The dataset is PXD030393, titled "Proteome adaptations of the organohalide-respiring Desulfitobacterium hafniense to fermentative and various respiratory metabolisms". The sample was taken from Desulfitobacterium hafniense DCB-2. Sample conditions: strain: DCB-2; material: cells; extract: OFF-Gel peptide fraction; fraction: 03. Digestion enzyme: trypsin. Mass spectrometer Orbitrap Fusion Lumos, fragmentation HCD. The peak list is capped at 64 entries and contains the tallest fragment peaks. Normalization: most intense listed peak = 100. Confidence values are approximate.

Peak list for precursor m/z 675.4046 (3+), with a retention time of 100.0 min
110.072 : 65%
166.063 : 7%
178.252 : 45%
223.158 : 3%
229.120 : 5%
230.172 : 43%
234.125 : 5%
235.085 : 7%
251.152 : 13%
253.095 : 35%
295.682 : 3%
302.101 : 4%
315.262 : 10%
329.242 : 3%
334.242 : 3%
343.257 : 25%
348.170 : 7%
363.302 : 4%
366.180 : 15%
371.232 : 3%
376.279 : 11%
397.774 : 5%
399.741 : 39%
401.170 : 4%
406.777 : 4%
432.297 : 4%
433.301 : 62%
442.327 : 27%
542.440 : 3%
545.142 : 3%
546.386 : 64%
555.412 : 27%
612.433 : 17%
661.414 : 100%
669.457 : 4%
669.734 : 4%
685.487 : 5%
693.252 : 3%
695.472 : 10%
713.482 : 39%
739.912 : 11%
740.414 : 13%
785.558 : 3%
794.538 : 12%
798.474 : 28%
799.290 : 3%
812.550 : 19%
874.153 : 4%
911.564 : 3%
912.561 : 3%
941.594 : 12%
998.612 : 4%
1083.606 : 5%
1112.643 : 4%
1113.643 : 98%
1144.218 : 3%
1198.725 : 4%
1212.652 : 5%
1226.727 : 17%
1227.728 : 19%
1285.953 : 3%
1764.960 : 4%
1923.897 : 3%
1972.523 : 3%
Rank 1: [TMT6plex]-IVLGTVEGDIHDIGK[TMT6plex] (confidence 0.80); [TMT6plex]-IVLGTVEGDLHDIGK[TMT6plex] (confidence 0.15)
Precursor neutral mass: 2023.192 Da
Assignments for the first candidate: 110.072 = Imm-H, 223.158 = IH-CO internal, 229.120 = VE internal, 230.172 = whole tag, 251.152 = IH internal, 253.095 = HD internal, 302.101 = EGD internal, 315.262 = a1, 343.257 = b1, 366.180 = DIH internal, 371.232 = VLGT internal, 376.279 = y1, 399.741 = y5++, 401.170 = VEGD internal, 433.301 = y2, 442.327 = b2, 546.386 = y3, 555.412 = b3, 612.433 = b4, 661.414 = y4, 669.734 = prec-NH3+++, 685.487 = a5, 695.472 = b5-H2O, 713.482 = b5, 739.912 = b12++, 740.414 = b12++ 13C, 794.538 = b6-H2O, 798.474 = y5, 812.550 = b6, 911.564 = y6, 912.561 = y6 13C, 941.594 = b7, 998.612 = b8, 1083.606 = y8, 1113.643 = b9, 1212.652 = y9, 1226.727 = b10, 1227.728 = b10 13C